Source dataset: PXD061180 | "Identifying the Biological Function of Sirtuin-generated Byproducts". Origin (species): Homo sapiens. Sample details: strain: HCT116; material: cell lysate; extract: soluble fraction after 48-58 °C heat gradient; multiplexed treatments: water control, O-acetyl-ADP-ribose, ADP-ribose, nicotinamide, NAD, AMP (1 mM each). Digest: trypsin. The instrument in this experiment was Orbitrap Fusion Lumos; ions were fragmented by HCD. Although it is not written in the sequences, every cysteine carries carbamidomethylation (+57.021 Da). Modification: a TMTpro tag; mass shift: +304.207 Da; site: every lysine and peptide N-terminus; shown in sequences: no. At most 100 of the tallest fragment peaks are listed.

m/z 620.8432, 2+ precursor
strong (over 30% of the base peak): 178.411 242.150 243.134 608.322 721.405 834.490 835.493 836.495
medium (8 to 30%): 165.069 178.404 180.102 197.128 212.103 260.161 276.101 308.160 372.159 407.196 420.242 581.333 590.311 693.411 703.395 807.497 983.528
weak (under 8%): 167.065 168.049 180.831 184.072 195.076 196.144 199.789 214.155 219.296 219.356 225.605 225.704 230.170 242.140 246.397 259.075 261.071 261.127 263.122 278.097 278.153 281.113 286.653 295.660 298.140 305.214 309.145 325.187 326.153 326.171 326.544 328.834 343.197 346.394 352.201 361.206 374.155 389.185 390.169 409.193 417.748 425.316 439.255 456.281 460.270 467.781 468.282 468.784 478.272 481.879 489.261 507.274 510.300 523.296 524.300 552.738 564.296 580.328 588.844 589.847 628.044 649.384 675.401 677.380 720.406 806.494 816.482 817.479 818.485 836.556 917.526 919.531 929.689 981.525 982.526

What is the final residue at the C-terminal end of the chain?
Leucine or isoleucine [L/I].

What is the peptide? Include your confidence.
  DSTLIM[+15.9949]QL - confident, 99%

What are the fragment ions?
721.405 is b4, 608.322 is b3, 242.150 is y2-H2O, 835.493 is b5 isotope, 834.490 is b5, 243.134 is y2-NH3, 693.411 is a4, 590.311 is b3-H2O, 260.161 is y2, 420.242 is b1, 703.395 is b4-H2O, 407.196 is y3, 580.328 is a3, 507.274 is b2, 806.494 is a5, 343.197 is y3-CH4SO, 917.526 is b6-CH4SO, 389.185 is y3-H2O, 390.169 is y3-NH3, 588.844 is parent-CH4SO++, 305.214 is whole tag, 981.525 is b6, 816.482 is b5-H2O, 489.261 is b2-H2O, 456.281 is y4-CH4SO

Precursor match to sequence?
The calculated m/z comes out at 620.8425, for an error of +1.1 ppm.

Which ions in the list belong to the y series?
y2 and y3.